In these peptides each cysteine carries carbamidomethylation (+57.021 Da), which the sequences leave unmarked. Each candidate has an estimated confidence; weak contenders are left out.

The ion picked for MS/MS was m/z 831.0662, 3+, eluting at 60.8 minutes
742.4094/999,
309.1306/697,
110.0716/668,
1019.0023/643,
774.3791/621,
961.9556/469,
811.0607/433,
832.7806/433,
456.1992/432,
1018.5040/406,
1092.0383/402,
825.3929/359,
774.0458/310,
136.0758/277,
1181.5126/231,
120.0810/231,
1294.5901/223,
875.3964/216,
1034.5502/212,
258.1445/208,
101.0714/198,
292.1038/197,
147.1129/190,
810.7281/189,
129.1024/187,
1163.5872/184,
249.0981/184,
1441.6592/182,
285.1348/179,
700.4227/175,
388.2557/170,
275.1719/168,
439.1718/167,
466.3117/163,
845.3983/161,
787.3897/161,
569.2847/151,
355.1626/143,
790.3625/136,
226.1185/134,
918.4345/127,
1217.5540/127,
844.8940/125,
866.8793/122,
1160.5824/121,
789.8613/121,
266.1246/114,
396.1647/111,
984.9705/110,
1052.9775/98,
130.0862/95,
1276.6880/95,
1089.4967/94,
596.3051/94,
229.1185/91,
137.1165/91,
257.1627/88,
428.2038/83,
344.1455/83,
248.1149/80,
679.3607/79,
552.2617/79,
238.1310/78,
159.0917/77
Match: [+43.0058]-QHFISFDTDRSGTVDPQELQK - 99%
PTMs: carbamylation on the N-terminus
Chemical formula: C107H163N31O38
Monoisotopic mass: 2490.1775 Da
Error: -0.3 ppm
From protein: Sorcin (SRI, P30626)
Precursor neutral mass: 2490.177 Da
Annotation:
742.4094/999 = y6,
309.1306/697 = b2,
110.0716/668 = Imm-H,
1019.0023/643 = y18++ 13C,
774.3791/621 = y20+++ 13C,
961.9556/469 = y17++,
811.0607/433 = none,
832.7806/433 = none,
456.1992/432 = b3,
1018.5040/406 = y18++,
1092.0383/402 = y19++,
825.3929/359 = parent-NH3+++,
774.0458/310 = y20+++,
136.0758/277 = none,
1181.5126/231 = none,
120.0810/231 = Imm-F,
1294.5901/223 = none,
875.3964/216 = b15++,
1034.5502/212 = none,
258.1445/208 = y2-NH3,
101.0714/198 = Imm-Q,
292.1038/197 = b2-NH3,
147.1129/190 = y1,
810.7281/189 = none,
129.1024/187 = y1-H2O,
1163.5872/184 = none,
249.0981/184 = none,
1441.6592/182 = none,
285.1348/179 = int. HF,
700.4227/175 = none,
388.2557/170 = y3,
275.1719/168 = y2,
439.1718/167 = b3-NH3,
466.3117/163 = none,
845.3983/161 = none,
787.3897/161 = y14++,
569.2847/151 = b4,
355.1626/143 = int. PQE,
790.3625/136 = none,
226.1185/134 = int. PQ,
918.4345/127 = y16++,
1217.5540/127 = none,
844.8940/125 = none,
866.8793/122 = b15-NH3++,
1160.5824/121 = y20++,
789.8613/121 = none,
266.1246/114 = none,
396.1647/111 = none,
984.9705/110 = none,
1052.9775/98 = none,
130.0862/95 = y1-NH3,
1276.6880/95 = none,
1089.4967/94 = none,
596.3051/94 = int. PQELQ,
229.1185/91 = none,
137.1165/91 = none,
257.1627/88 = y2-H2O,
428.2038/83 = a3,
344.1455/83 = none,
248.1149/80 = none,
679.3607/79 = y12++,
552.2617/79 = b4-NH3,
238.1310/78 = none,
159.0917/77 = none

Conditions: This one is from Homo sapiens. Sample details: extract: whole proteome; method: triplex SILAC (light/medium/heavy), basic reversed-phase fractionation, Q Exactive; silac mix: light DMSO, medium lenalidomide 1 uM, heavy lenalidomide 10 uM; fraction: 03. Peptides were generated by digestion with trypsin. The experiment used HCD for fragmentation.